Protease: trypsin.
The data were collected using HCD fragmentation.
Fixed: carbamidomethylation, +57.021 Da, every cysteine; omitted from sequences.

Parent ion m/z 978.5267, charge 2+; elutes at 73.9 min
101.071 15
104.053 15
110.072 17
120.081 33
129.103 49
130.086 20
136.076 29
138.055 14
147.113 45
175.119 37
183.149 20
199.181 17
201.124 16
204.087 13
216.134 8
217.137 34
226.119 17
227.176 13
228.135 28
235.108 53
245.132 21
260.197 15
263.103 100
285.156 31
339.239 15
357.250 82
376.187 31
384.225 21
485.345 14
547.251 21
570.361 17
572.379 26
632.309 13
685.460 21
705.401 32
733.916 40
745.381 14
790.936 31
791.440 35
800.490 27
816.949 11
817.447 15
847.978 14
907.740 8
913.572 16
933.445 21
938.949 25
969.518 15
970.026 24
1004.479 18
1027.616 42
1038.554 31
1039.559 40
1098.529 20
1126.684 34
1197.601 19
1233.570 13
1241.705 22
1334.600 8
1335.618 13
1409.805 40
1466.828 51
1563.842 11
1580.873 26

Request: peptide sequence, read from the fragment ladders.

Since the precursor at m/z 978.5267 has charge 2+, its neutral mass is 1955.039 Da.

y ladder, read from the C-terminal end, beginning with water plus a proton (19.018):
y1 147.113: +128.095 = K
y2 260.197: +113.084 = L/I
y3 357.250: +97.053 = P
y4 485.345: +128.095 = K
y5 572.379: +87.034 = S
y6 685.460: +113.081 = L/I
y7 800.490: +115.030 = D
y8 913.572: +113.082 = L/I
y9 1027.616: +114.044 = N
y10 1126.684: +99.068 = V
y11 1241.705: +115.021 = D
y13 1409.805: +168.100 = perhaps A + P (order unknown)
y14 1466.828: +57.023 = G
y15 1580.873: +114.045 = N
Step from the last y ion to MH+: 375.17 = residues not identified by this step

b ions in order from the N-terminus, measured from a proton (1.007):
b2 263.103: +262.096 = perhaps D + F, or M + M (order unknown)
b3 376.187: +113.084 = L/I
b5 547.251: +171.064 = perhaps G + N (order unknown)

These steps get as far as (262.096 Da)LNG(168.100 Da)DVNLDLSKPLK, leaving the gaps open. Leu and Ile weigh the same, so both are written L.

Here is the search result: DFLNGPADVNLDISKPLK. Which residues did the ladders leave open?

262.096 = DF (calculated 262.095)
168.100 = PA (calculated 168.090)
The peptide's calculated mass is 1955.036 Da.

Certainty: near certain
Assignments: {"Imm-F": 120.08, "y1-H2O": 129.10, "y1-NH3": 130.09, "y1": 147.11, "int IS": 201.12, "int SK": 216.13, "int GPA": 226.12, "int LN": 228.14, "a2": 235.11, "y2": 260.20, "b2": 263.10, "int LNG": 285.16, "y3-H2O": 339.24, "y3": 357.25, "b3": 376.19, "y4": 485.35, "b5": 547.25, "y5": 572.38, "y6": 685.46, "y13²⁺": 705.40, "y14²⁺": 733.92, "y15²⁺": 790.94, "y15²⁺ iso1": 791.44, "y7": 800.49, "y8": 913.57, "prec-H2O²⁺": 969.52, "prec-H2O²⁺ iso1": 970.03, "y9": 1027.62, "y10": 1126.68, "y11": 1241.71, "y13": 1409.81, "y14": 1466.83, "y15-NH3": 1563.84, "y15": 1580.87}